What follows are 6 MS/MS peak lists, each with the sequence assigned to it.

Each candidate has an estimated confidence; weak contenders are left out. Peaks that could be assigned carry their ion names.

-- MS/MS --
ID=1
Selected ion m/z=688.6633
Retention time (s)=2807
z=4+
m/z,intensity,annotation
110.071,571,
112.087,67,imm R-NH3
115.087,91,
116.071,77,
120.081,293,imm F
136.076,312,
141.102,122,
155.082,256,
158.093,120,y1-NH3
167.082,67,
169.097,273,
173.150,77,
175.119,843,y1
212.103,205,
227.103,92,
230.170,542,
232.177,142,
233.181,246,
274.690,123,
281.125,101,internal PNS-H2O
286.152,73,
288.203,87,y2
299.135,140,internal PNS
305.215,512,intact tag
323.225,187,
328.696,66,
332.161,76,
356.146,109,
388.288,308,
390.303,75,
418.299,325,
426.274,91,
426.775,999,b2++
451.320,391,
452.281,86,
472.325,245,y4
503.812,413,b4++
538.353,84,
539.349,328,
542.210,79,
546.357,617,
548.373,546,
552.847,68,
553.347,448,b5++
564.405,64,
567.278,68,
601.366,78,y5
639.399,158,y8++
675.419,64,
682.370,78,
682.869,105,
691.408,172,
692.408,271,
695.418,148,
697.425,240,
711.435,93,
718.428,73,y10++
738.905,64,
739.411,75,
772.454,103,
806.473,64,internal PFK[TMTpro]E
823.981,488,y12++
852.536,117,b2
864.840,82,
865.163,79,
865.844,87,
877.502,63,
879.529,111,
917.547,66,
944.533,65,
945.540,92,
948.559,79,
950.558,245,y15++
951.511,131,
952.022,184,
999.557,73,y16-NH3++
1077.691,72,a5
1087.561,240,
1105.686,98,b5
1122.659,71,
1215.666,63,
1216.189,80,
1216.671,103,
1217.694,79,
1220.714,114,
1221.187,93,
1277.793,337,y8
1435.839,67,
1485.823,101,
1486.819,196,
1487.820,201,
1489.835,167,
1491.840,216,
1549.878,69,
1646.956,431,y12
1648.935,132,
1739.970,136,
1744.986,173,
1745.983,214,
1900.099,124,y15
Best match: [TMTpro]-K[TMTpro]DPGVPNSAPFK[TMTpro]EALLR
Confidence: 99%

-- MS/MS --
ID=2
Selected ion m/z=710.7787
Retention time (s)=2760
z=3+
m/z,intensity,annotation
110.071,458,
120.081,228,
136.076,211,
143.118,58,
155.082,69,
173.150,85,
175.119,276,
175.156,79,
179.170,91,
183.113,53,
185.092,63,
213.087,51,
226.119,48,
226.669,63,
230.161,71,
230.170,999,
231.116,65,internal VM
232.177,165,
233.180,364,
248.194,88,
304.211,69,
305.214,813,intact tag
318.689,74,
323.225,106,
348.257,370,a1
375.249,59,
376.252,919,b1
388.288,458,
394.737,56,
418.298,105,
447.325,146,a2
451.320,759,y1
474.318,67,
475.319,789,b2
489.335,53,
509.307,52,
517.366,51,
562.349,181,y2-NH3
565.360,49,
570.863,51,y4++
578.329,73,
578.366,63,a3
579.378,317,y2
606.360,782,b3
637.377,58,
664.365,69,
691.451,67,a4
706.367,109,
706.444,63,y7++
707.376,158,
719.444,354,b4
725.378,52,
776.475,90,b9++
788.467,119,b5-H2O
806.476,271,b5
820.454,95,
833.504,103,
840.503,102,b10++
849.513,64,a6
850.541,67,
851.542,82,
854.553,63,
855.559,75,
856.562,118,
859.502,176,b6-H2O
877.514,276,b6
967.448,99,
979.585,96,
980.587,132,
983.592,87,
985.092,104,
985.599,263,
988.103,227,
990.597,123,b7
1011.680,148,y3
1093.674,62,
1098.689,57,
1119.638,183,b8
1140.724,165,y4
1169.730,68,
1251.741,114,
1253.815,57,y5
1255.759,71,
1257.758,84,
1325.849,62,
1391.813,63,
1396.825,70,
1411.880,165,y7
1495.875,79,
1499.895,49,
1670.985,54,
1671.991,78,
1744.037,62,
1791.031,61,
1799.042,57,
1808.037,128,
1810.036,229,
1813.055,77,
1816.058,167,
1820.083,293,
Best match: [TMTpro]-AVMISAIEK[TMTpro]QK[TMTpro]
Confidence: 99%

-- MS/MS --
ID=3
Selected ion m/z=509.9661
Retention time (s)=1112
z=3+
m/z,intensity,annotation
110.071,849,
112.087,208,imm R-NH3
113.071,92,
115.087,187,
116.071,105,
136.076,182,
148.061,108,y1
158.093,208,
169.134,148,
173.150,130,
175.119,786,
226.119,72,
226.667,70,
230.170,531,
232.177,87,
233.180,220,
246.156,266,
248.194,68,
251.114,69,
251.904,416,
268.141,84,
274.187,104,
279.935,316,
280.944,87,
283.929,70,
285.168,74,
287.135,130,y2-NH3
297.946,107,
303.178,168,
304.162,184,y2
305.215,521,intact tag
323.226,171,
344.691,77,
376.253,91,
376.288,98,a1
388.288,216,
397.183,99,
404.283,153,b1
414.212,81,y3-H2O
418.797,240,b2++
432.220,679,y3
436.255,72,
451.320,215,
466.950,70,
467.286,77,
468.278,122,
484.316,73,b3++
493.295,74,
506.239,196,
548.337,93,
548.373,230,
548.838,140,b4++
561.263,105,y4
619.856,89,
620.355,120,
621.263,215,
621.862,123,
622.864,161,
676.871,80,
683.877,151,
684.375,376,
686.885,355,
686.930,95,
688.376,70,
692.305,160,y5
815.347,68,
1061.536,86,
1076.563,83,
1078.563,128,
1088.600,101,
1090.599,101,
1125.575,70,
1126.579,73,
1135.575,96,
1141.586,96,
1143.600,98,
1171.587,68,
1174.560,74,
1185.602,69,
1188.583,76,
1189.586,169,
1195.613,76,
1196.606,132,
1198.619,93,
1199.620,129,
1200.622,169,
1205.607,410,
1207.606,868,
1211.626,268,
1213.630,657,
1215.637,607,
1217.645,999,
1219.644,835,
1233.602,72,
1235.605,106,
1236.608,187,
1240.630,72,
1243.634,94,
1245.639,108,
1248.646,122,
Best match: [TMTpro]-VK[TMTpro]MEQRE
Confidence: 90%

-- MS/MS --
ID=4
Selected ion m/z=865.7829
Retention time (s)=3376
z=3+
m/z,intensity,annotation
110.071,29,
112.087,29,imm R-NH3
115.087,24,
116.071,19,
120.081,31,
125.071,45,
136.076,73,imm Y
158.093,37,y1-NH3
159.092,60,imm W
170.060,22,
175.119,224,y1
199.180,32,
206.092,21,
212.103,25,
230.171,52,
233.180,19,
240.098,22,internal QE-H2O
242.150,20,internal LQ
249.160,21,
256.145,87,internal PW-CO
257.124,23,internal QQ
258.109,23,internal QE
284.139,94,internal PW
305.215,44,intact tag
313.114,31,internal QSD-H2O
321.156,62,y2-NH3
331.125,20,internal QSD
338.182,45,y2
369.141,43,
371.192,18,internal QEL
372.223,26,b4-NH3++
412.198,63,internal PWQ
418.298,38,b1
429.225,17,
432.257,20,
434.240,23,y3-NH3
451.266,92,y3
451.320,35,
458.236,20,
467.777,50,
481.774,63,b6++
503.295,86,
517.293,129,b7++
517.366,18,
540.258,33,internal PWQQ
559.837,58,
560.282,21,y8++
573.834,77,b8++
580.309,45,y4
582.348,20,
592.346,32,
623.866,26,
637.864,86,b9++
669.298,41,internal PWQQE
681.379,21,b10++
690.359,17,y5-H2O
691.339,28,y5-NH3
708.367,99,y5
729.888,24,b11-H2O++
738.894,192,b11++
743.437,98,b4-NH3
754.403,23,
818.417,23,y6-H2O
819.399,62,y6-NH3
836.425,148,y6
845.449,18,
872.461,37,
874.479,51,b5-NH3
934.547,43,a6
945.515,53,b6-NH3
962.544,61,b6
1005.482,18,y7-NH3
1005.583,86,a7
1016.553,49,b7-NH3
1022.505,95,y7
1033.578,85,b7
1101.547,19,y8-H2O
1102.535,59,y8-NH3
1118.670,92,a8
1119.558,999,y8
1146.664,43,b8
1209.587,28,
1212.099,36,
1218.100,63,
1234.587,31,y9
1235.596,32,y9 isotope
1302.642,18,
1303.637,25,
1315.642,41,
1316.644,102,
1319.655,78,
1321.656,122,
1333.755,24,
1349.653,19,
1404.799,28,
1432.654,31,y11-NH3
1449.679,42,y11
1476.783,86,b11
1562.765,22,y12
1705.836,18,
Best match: [TMTpro]-IREGMAALQSDPWQQELYR
Confidence: 99%

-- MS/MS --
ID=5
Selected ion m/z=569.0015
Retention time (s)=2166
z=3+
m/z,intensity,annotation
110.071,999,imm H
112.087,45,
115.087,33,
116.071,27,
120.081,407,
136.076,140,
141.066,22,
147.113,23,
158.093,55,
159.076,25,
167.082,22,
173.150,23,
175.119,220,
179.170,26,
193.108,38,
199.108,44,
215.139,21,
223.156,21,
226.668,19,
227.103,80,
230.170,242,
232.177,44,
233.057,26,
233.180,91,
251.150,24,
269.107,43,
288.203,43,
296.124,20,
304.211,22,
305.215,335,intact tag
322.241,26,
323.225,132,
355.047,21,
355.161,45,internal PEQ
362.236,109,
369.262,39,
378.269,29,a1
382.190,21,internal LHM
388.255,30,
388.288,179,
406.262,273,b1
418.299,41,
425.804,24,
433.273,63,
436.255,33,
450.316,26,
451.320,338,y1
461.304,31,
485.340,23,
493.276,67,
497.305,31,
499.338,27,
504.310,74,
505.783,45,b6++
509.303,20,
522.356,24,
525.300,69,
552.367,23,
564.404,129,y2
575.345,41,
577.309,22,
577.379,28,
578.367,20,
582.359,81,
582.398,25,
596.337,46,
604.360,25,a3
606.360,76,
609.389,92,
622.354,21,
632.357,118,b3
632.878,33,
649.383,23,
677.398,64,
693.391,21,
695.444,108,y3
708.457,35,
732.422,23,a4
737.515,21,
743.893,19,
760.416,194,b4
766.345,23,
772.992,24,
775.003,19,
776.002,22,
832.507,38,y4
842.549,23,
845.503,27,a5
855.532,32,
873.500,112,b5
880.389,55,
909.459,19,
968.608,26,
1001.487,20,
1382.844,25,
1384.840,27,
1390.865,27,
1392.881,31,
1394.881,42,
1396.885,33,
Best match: [TMTpro]-TPEQLHMLK[TMTpro]
Confidence: 99%

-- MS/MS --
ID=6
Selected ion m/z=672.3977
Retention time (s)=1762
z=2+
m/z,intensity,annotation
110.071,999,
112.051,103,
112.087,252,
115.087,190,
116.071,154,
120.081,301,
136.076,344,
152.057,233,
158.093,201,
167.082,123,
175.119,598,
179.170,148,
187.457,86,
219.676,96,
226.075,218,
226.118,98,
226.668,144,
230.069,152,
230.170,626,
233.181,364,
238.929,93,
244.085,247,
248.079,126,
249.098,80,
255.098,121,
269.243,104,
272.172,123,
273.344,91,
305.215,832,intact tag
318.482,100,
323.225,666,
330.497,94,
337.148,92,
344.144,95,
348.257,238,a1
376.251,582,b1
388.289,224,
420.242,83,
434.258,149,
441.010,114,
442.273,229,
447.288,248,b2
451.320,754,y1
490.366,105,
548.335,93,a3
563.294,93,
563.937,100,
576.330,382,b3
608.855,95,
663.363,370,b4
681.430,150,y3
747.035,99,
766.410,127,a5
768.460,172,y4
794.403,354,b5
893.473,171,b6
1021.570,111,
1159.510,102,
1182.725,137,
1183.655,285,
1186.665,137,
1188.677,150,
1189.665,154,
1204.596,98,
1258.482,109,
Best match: [TMTpro]-AAESMVK[TMTpro]
Confidence: 99%

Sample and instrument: Sampled organism(s): Homo sapiens. Conditions of this sample: strain: LNCaP; material: nuclear lysate. Proteins were cut into peptides with trypsin. Acquisition: HCD on Orbitrap Exploris 480.